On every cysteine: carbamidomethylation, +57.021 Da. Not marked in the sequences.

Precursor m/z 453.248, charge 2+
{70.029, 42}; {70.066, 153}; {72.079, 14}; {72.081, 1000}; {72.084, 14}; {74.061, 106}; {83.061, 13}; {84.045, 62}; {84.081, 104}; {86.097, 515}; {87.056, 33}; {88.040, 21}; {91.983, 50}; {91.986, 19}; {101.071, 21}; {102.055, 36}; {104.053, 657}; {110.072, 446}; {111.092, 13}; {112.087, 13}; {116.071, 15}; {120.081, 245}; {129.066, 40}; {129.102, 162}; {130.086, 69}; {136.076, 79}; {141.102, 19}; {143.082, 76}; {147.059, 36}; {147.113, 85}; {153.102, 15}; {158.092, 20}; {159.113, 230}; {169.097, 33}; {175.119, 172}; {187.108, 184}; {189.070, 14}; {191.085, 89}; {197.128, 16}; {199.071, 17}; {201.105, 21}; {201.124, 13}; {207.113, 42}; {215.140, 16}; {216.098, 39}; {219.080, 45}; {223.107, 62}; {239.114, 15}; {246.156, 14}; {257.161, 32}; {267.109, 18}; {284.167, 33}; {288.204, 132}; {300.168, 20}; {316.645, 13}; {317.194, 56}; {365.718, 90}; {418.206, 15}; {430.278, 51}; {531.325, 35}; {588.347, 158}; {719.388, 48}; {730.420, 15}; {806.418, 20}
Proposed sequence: VSMGTIAAR
P(correct): 99%
Molecular formula: C37H68N12O12S | Calculated monoisotopic mass: 904.4800 Da | Matched intensity: 61% | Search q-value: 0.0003 | Precursor neutral mass: 904.481 Da
Assigned peaks: 72.08 is imm(V); 74.06 is imm(T); 86.10 is imm(L/I); 104.05 is imm(M); 112.09 is imm(R-NH3); 143.08 is int(AA); 158.09 is y1-NH3; 159.11 is a2; 169.10 is b2-H2O; 175.12 is y1; 187.11 is b2; 189.07 is int(MG); 191.09 is int(SM-CO); 197.13 is int(TI-H2O); 215.14 is int(TI); 219.08 is int(SM); 246.16 is y2; 257.16 is y5-H2O++; 300.17 is y3-NH3; 317.19 is y3; 430.28 is y4; 531.33 is y5; 588.35 is y6; 719.39 is y7; 806.42 is y8

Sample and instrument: Derived from Vibrio anguillarum. Protein cleavage by trypsin. Spectra from Q Exactive, fragmentation method HCD.